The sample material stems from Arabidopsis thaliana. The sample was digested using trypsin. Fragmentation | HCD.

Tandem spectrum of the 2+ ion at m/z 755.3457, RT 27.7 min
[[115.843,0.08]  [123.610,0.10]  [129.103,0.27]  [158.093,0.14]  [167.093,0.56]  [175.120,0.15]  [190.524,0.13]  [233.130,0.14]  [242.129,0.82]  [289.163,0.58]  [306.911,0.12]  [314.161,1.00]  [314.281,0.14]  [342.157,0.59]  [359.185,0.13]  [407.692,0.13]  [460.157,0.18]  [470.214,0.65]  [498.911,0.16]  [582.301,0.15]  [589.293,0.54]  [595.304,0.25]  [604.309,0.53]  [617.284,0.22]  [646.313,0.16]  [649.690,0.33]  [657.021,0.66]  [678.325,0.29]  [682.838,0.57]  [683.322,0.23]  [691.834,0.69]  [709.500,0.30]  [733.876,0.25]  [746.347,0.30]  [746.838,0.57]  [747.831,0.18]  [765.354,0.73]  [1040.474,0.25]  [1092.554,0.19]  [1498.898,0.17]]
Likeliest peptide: H(cam)FQFQSPYEGGR, probability 45% or (cam)-HFQFQSPYEGGR, probability 20%
Neutral mass: 1508.677 Da
Marked peaks under the best match:
  158.093 y1-NH3
  167.093 a1
  175.120 y1
  289.163 y3
  314.161 a2
  342.157 b2
  407.692 b6-H2O^2
  470.214 b3
  589.293 a4
  617.284 b4
  678.325 y6
  746.347 precursor-H2O^2
  746.838 precursor-NH3^2
  765.354 y7
  1040.474 y9